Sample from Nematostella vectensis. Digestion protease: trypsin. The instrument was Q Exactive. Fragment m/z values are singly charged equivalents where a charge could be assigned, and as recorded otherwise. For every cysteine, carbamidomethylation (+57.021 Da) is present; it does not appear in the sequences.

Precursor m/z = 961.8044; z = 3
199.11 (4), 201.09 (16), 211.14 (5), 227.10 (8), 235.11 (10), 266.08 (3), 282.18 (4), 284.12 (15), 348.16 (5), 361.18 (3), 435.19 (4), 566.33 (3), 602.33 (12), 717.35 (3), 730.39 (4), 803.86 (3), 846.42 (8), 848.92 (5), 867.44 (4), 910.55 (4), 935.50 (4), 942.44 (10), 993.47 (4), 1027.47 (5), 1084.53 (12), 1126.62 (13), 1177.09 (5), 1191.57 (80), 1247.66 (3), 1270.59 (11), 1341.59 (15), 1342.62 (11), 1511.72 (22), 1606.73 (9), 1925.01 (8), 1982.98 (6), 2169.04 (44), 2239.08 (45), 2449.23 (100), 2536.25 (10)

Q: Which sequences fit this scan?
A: AEFSPIAGQVGMALGIAGWCHQQLGER
How sure: 99%

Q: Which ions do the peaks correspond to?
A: 201.09 [b2], 211.14 [PI internal], 235.11 [FS internal], 282.18 [PIA internal], 348.16 [b3], 361.18 [y3], 435.19 [b4], 566.33 [PIAGQV internal], 602.33 [y5], 730.39 [y6], 867.44 [y7], 942.44 [y17^2], 1027.47 [y8], 1084.53 [y20^2], 1270.59 [y10], 1511.72 [y13], 1982.98 [y18], 2239.08 [y21], 2449.23 [y23], 2536.25 [y24]

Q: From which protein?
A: Saccharopine dehydrogenase [NAD(+), L-lysine-forming] (NEMVEDRAFT_v1g165768, A7S2W5), residues 136 to 162.

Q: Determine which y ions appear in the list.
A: y3, y5, y6, y7, y8, y10, y13, y17, y18, y20, y21, y23 and y24.

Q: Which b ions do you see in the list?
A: b2, b3 and b4.